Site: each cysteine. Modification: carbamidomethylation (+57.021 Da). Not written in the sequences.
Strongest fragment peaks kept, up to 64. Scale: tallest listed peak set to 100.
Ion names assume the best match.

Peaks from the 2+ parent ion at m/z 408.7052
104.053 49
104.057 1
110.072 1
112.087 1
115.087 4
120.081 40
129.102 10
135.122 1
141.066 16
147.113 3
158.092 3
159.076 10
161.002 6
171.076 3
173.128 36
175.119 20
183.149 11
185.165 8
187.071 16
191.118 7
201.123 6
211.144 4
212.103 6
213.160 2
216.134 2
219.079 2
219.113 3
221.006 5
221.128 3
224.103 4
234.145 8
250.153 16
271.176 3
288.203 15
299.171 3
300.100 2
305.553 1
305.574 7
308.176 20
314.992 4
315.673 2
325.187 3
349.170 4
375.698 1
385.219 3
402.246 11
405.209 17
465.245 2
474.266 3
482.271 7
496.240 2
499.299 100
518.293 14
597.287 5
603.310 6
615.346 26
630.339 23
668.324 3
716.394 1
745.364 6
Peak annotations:
175.119,y1 +R
288.203,y2 +L
402.246,y3 +N
499.299,y4 +P
250.153,y4++
630.339,y5 +M
315.673,y5++
745.364,y6 +D
187.071,b2 +AD
158.092,y1-NH3
271.176,y2-NH3
385.219,y3-NH3
482.271,y4-NH3
300.100,b3-H2O
159.076,a2
212.103,internal PN
325.187,internal PNL
104.053,imm. M
112.087,imm. R-NH3
Match: ADMPNLR (near certain)
Formula: C33H57N11O11S
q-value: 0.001
Protein match: Mimecan (Ogn, Q62000)
Location: 140-146
Protein's organism: Mus musculus

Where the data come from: Organism of origin: Mus musculus. Sample details: treatment: pulsed SILAC heavy lysine diet. Protease used: trypsin. The fragmentation method was HCD.